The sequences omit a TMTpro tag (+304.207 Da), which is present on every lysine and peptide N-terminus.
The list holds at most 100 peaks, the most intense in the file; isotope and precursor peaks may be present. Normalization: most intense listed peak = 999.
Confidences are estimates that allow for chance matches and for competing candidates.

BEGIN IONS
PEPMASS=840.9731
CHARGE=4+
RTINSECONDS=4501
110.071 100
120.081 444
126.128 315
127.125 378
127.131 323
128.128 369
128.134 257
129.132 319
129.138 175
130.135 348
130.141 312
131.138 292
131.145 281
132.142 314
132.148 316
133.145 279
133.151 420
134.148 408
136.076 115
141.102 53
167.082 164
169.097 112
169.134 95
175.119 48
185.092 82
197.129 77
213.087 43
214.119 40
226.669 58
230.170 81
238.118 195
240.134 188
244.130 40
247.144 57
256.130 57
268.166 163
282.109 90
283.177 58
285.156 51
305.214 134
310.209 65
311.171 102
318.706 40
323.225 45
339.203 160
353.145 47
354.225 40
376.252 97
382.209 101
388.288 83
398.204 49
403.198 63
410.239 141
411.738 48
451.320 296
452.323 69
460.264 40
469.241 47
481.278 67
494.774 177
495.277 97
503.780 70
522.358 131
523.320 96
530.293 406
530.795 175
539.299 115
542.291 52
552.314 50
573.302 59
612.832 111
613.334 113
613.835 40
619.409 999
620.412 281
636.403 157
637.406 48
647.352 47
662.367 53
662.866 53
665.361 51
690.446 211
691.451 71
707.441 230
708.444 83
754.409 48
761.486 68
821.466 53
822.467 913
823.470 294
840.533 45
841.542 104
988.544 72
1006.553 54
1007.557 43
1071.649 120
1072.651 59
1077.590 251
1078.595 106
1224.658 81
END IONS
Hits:
1. AFLADPSAFVAAAPVAAATTAAPAAAAAPAK: 99%
Mods: only the fixed ones
Molecular formula: C142[13C]14H248N34[15N]4O43
Theoretical neutral mass: 3359.8739 Da
Precursor mass error: -3.1 ppm
Share of listed intensity explained: 81%
Bonds covered: 14 of 30
From protein: Large ribosomal subunit protein uL10 (RPLP0, P05388)
Organism: Homo sapiens
Order not shown by the fragments: P6-S7, V10-A22, P23-A26
Identified fragments:
y3: 619.409
b5: 822.467
Imm-F: 120.081
tag reporter: 133.151
tag reporter: 134.148
tag reporter: 127.125
tag reporter: 128.128
tag reporter: 130.135
tag reporter: 127.131
tag reporter: 129.132
tag reporter: 132.148
tag reporter: 126.128
tag reporter: 132.142
tag reporter: 130.141
y1: 451.320
b5 M+1: 823.470
tag reporter: 131.138
y3 M+1: 620.412
tag reporter: 131.145
tag reporter: 133.145
tag reporter: 128.134
b8: 1077.590
b4: 707.441
y4: 690.446
PSA-H2O internal: 238.118
AAP internal: 240.134
tag reporter: 129.138
PS-H2O internal: 167.082
APV internal: 268.166
AAPV internal: 339.203
b3: 636.403
PVAAA internal: 410.239
intact tag: 305.214
y2: 522.358
y9: 1071.649
AP internal: 169.097
b8 M+1: 1078.595
AAAP internal: 311.171
PAAAA internal: 382.209
b1: 376.252
b2: 523.320
PV-CO internal: 169.134
b4 M+1: 708.444
PS internal: 185.092
b9: 1224.658
PV internal: 197.129
b7-H2O: 988.544
y4 M+1: 691.451
y1 M+1: 452.323
y5: 761.486
y3^2: 310.209
PSAF internal: 403.198
PSAFVA internal: 573.302
y9 M+1: 1072.651
PSA internal: 256.130
FV internal: 247.144
b7: 1006.553
AP-CO internal: 141.102
AAAA internal: 285.156
b3 M+1: 637.406
DP internal: 213.087
b7 M+1: 1007.557
AAT internal: 244.130
AAA internal: 214.119

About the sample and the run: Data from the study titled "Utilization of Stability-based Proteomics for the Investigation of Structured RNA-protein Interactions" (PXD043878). The material is from Homo sapiens. Sample conditions: strain: LNCaP; material: nuclear lysate. The peptides come from proteins digested with trypsin. Which instrument and fragmentation? Orbitrap Exploris 480 and HCD.